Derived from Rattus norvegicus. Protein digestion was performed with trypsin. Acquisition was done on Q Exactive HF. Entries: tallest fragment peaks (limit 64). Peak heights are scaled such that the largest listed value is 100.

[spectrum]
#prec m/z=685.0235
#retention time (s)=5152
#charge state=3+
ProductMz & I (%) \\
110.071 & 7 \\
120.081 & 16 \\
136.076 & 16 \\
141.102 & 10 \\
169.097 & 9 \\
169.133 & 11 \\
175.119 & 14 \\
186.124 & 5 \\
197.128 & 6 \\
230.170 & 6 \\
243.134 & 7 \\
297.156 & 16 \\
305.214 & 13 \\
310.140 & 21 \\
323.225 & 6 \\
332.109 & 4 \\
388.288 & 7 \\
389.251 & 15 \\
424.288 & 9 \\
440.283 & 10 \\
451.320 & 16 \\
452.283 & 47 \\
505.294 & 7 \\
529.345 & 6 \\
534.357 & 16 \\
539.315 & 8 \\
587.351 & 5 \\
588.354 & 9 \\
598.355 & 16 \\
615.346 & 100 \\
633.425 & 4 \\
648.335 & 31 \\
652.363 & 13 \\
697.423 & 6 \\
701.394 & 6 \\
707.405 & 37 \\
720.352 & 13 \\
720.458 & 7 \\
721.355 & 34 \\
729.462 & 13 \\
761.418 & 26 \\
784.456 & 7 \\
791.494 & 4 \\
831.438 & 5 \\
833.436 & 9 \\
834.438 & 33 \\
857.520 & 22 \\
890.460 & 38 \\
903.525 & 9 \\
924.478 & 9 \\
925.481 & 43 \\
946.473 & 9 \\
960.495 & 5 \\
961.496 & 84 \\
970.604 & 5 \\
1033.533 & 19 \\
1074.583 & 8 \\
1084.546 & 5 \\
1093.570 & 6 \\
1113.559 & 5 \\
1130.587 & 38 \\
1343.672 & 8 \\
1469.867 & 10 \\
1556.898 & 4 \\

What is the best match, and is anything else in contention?
  (+304.21)-FYPPDPAQLSEDITR: confident, 99%

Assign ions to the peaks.
120.081	Imm-F
136.076	Imm-Y
175.119	y1
186.124	y3-H2O++
297.156	internal-PAQ
305.214	cleaved tag
310.140	internal-PPD
332.109	internal-SED
389.251	y3
424.288	a1
452.283	b1
587.351	a2
615.346	b2
720.352	y6
833.436	y7
924.478	b5
961.496	y8